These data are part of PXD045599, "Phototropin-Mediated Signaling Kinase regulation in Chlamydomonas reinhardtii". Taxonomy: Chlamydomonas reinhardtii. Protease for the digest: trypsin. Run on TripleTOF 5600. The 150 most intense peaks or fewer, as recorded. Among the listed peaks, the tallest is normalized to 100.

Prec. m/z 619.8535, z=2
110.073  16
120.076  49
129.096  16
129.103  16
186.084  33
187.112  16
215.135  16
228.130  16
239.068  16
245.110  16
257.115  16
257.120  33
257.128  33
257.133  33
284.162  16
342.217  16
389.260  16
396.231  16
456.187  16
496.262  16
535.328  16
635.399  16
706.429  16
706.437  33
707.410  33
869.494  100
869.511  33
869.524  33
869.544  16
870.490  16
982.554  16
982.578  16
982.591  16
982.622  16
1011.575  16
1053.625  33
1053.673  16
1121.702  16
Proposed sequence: GQAIYAFVTLR
Confidence: firm, 99%
Not ruled out: -
Backbone bonds with an ion: 6 of 10; Protein: Acetyl-coenzyme A synthetase (CHLRE_07g353450v5, A8JFR9); Species: Chlamydomonas reinhardtii; Precursor neutral mass: 1237.692 Da; Order not fixed by the main ion series: G1-Q2, F7-V8, T9-R11
Interpreted peaks: 186.084 [b2] | 257.128 [b3] | 389.260 [y3] | 635.399 [y5] | 706.429 [y6] | 869.494 [y7] | 982.578 [y8] | 1053.625 [y9]